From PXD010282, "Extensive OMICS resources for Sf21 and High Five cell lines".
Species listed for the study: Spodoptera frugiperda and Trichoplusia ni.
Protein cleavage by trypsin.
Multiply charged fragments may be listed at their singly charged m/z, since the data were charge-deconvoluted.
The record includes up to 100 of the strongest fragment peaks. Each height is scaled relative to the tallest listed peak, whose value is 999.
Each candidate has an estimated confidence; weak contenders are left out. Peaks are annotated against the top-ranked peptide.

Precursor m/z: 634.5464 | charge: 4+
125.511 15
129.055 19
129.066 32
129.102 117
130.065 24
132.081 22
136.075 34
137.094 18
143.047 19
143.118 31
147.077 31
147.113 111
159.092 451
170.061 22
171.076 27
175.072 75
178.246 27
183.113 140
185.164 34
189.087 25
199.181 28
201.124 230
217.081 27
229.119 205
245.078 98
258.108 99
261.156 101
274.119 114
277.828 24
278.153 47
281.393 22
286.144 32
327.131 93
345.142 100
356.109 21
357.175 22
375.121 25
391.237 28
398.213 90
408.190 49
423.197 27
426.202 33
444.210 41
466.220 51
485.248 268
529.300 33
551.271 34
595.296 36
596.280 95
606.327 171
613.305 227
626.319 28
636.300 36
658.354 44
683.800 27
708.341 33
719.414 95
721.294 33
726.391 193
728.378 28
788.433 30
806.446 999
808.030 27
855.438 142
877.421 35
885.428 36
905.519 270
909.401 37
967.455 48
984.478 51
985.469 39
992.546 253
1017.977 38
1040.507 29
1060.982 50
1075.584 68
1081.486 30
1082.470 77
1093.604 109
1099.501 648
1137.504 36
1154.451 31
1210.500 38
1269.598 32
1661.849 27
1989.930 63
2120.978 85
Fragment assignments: y1-H2O+ = 129.102 | Y immonium = 136.075 | y1+ = 147.113 | W immonium = 159.092 | int ST-H2O = 171.076 | int ST = 189.087 | a2+ = 201.124 | int DE-CO = 217.081 | b2+ = 229.119 | int DE = 245.078 | y2+ = 261.156 | int WS = 274.119 | y3+ = 398.213 | y4+ = 485.248 | y5-H2O+ = 595.296 | y5-NH3+ = 596.280 | y5+ = 613.305 | y6+ = 726.391 | y20+++ = 808.030 | y7+ = 855.438 | b7-NH3+ = 877.421 | y15++ = 885.428 | y8-NH3+ = 967.455 | y8+ = 984.478 | y18++ = 1060.982 | y9-H2O+ = 1081.486 | y9-NH3+ = 1082.470 | y9+ = 1099.501 | b9+ = 1137.504 | y11+ = 1269.598 | y18+ = 2120.978
What it could be:
  LDWSTYKQDEGIDEEIQSHNK - 0.99
Mods: none | Calculated monoisotopic mass: 2534.1561 Da | Measured neutral mass: 2534.156 Da | Residues the ladder does not order: S4-Y6, K7-D9, G11-I12